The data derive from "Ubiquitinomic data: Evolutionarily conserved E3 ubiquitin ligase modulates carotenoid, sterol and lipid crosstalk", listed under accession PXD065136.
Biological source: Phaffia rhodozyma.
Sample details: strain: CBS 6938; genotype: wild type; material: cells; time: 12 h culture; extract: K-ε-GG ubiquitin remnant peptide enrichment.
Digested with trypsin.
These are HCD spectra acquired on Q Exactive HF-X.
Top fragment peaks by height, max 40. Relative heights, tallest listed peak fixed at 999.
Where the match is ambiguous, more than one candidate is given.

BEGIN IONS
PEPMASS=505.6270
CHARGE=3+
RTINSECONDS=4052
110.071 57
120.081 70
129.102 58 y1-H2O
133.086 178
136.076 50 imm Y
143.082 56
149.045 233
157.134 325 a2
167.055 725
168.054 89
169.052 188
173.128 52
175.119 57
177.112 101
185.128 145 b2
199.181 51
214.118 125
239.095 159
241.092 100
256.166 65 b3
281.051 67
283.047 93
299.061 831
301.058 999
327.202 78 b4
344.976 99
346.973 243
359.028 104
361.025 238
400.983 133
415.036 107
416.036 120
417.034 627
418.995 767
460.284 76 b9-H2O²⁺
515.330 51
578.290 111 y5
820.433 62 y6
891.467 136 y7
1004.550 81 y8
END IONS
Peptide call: ALAAALLAK(+114.04)GPNYK (confidence 85%) or ALAAALLAKGPNYK(+114.04) (confidence 5%)
Positional isomers that this scan does not fully resolve.
Modifications: a diglycine remnant of ubiquitin on K9
Explained intensity: 15%
Bonds covered: 7 of 13
Species: Phaffia rhodozyma
Measured neutral mass: 1513.859 Da